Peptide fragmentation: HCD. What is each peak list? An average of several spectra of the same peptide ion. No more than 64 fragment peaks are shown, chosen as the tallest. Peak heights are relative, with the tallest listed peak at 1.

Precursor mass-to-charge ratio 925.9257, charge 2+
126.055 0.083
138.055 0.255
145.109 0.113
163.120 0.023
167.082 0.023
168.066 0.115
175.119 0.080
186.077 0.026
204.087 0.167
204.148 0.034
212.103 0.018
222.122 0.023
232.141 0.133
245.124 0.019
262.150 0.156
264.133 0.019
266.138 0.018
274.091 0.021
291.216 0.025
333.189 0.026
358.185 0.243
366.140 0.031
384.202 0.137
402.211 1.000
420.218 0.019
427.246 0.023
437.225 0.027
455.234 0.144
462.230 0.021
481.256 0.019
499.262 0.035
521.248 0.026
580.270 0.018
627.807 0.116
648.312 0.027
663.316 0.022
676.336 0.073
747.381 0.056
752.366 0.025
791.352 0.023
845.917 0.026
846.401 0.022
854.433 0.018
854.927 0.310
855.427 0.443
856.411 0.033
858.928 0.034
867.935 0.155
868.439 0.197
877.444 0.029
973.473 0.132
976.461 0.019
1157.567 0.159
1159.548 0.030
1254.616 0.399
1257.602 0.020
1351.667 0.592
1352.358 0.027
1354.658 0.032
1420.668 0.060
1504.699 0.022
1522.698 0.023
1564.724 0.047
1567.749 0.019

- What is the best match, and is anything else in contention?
  1) (+144.10)-STS(+79.97)PPPSPEVWAESR (high, 99%)

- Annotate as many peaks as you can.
  intact tag = 145.109, y1 = 175.119, a1 = 204.148, b1 = 232.141, y2-NH3 = 245.124, y2 = 262.150, b2 = 333.189, b3-H3PO4 = 402.211, y4 = 462.230, b4-H3PO4 = 499.262, y11++ = 627.807, y5 = 648.312, y12++ = 676.336, y6 = 747.381, b6 = 791.352, b8-H3PO4 = 877.444, y8 = 973.473, y10 = 1157.567, y11 = 1254.616, y12 = 1351.667, y13-H3PO4 = 1420.668

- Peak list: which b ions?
  b1, b2 and b6.